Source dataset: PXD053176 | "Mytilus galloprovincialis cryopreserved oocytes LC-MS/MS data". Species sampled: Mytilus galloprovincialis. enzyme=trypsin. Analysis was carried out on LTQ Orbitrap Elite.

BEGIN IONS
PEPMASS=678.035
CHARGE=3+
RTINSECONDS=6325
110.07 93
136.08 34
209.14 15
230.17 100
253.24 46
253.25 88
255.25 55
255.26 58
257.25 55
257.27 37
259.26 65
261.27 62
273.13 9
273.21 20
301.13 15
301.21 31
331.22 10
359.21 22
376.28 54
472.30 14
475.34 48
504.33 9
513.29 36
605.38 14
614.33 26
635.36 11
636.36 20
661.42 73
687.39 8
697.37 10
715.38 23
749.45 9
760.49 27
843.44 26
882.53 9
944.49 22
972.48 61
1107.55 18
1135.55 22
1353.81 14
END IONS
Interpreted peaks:
110.07 → Imm-H
136.08 → Imm-Y
230.17 → tag ion
273.13 → YH-CO internal
273.21 → a1
301.13 → YH internal
301.21 → b1
331.22 → y3^2+
376.28 → y1
475.34 → y2
513.29 → b3
614.33 → b4
661.42 → y3
687.39 → a5
697.37 → b5-H2O
715.38 → b5
760.49 → y4
843.44 → b6
944.49 → a7
972.48 → b7
1107.55 → a8
1135.55 → b8
First choice: (tmt)-APDTTQEYHVWVK(tmt)
Match confidence: 99%
Modified residues: a TMT 6/10/11-plex tag on the N-terminus and a TMT 6/10/11-plex tag on K13 | Molecular formula: C88[13C]8H144N20[15N]2O26 | Calculated monoisotopic mass: 2031.0831 Da | Share of listed intensity explained: 56% | Cleavages seen: 11 of 12 | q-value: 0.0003 | Protein match: Chloride channel CLIC-like protein 1 (MGAL_10B042847, A0A8B6F3W1) | Position in protein: 152-164 | Protein's organism: Mytilus galloprovincialis | Measured neutral mass: 2031.083 Da